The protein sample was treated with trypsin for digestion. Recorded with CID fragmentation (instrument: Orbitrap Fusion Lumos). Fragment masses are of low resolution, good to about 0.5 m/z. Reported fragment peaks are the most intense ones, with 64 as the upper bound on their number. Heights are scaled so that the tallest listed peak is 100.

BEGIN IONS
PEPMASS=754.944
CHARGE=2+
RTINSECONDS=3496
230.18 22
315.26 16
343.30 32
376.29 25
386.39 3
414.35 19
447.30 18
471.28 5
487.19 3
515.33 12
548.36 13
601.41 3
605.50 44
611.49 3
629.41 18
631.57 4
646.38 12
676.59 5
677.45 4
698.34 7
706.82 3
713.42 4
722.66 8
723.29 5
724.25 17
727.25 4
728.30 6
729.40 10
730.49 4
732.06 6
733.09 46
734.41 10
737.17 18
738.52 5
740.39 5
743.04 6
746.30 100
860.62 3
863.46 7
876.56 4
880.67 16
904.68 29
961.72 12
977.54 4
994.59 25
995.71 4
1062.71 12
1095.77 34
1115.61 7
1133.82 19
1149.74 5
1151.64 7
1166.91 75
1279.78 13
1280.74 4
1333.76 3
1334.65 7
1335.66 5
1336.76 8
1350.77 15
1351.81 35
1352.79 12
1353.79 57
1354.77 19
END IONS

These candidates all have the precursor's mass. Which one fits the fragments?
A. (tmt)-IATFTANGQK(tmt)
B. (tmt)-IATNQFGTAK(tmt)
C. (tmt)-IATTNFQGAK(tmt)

Which one? B, (tmt)-IATNQFGTAK(tmt). Matched b and y ion counts: 10 for A, 16 for B and 12 for C.

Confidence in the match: 99%
Matched peaks: 376.29 (y1), 447.30 (y2), 548.36 (y3), 605.50 (y4), 880.67 (y6), 994.59 (y7), 1095.77 (y8), 1166.91 (y9), 343.30 (b1), 414.35 (b2), 515.33 (b3), 629.41 (b4), 904.68 (b6), 961.72 (b7), 1062.71 (b8), 1133.82 (b9), 734.41 (y5-H2O), 863.46 (y6-NH3), 977.54 (y7-NH3), 1149.74 (y9-NH3), 611.49 (b4-H2O), 740.39 (b5-NH3), 1115.61 (b9-H2O), 315.26 (a1), 386.39 (a2), 601.41 (a4), 729.40 (a5), 876.56 (a6), 746.30 (prec-H2O++), 995.71 (y7 13C)